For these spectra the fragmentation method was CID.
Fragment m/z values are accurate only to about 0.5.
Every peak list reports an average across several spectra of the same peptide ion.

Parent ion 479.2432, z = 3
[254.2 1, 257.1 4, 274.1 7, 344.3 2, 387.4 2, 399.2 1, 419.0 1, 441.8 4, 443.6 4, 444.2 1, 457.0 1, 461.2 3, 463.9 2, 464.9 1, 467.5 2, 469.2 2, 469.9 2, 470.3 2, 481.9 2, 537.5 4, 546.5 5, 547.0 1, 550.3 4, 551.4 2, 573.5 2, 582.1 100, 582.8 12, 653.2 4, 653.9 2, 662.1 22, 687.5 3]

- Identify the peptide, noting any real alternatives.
  #1 LC[Carbamidomethyl]AEFQHYVIR (almost certain)

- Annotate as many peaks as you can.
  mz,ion
274.1,b2
546.5,y8++
550.3,y4
551.4,y4 isotope
582.1,y9++
662.1,y10++
687.5,y5

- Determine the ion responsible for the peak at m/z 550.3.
  The peak at m/z 550.3 is the ion y4, which here means the last 4 residues (YVIR), charge 1+.

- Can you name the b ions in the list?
  b2.